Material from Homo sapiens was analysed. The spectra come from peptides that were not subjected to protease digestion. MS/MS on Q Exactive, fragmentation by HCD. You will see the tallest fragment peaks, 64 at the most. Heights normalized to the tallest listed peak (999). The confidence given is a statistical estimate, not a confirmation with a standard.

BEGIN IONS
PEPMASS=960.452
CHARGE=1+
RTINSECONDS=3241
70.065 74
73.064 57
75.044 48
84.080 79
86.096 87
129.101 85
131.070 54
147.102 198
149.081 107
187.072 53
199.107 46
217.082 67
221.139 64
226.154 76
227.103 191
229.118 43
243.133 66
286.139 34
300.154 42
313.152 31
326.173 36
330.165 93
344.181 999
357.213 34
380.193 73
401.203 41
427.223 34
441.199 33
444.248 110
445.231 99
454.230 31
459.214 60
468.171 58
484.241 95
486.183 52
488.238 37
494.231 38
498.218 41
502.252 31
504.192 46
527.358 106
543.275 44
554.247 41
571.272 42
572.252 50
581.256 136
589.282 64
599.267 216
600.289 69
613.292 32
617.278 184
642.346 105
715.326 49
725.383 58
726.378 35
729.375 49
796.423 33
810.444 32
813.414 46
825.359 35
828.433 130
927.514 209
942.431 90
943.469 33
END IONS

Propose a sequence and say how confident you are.
SELEGTPEV - 99%

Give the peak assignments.
70.065 → P immonium
86.096 → L/I immonium
187.072 → internal-EG
199.107 → internal-TP
217.082 → b2+
227.103 → internal-PE
229.118 → y2-H2O+
243.133 → internal-EL
300.154 → internal-LEG
326.173 → y3-H2O+
330.165 → b3+
344.181 → y3+
401.203 → internal-LEGT
427.223 → y4-H2O+
441.199 → b4-H2O+
445.231 → y4+
459.214 → b4+
484.241 → y5-H2O+
498.218 → b5-H2O+
502.252 → y5+
589.282 → a6+
599.267 → b6-H2O+
617.278 → b6+
825.359 → b8-H2O+
942.431 → precursor-H2O+

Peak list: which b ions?
b2, b3, b4 and b6.

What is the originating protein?
Ribonuclease P protein subunit p40 (RPP40, O75818), residues 225 to 233.

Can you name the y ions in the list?
y3, y4 and y5.